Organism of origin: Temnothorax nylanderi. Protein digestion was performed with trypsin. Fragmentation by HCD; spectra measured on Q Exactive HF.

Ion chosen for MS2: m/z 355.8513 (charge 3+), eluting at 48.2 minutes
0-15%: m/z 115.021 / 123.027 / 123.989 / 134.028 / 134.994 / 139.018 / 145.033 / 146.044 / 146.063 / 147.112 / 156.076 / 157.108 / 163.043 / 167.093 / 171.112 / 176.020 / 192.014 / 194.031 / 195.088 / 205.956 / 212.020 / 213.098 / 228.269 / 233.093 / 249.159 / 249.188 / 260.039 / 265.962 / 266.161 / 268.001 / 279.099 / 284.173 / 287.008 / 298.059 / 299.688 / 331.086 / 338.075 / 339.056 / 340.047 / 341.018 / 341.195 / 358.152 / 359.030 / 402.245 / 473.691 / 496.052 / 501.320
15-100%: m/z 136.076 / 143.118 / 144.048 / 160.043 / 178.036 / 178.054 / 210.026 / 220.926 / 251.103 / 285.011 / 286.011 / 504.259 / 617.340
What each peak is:
147.112: y1 +K
284.173: y2 +H
341.195: y3 +G
504.259: y4 +Y
617.340: y5 +L
171.112: b2 +GI
266.161: y2-18
143.118: a2
358.152: YGH internal
136.076: imm Y
Leading candidate: GIDYLYGHK - confident, 99%
Mods: none; Formula: C50H72N12O14; Precursor error: +2.8 ppm; Share of listed intensity explained: 24%; Backbone bonds with an ion: 6 of 8; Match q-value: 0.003; Measured neutral mass: 1064.532 Da